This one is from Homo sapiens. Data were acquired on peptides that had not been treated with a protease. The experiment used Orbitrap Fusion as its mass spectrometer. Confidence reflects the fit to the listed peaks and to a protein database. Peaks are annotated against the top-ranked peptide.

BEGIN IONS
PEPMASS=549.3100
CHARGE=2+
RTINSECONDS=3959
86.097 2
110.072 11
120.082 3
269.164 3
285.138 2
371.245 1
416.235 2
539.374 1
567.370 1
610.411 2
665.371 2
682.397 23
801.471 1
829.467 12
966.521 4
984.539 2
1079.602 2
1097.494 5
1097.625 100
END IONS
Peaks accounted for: 269.164: y2 +HI, 416.235: y3 +F, 371.245: b3 +RTL, 567.370: b5 +PV, 682.397: b6 +D, 829.467: b7 +F, 966.521: b8 +H, 665.371: b6-NH3, 539.374: a5, 801.471: a7, 1097.625: precursor, 86.097: Imm-L/I, 110.072: Imm-H, 120.082: Imm-F
Candidate peptides:
  RTLPVDFHI | 0.99
Molecular formula: C51H80N14O13
Mass error: +2.3 ppm
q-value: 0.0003
Observed mass: 1096.605 Da
Residues whose order the peaks leave open: R1-L3, P4-V5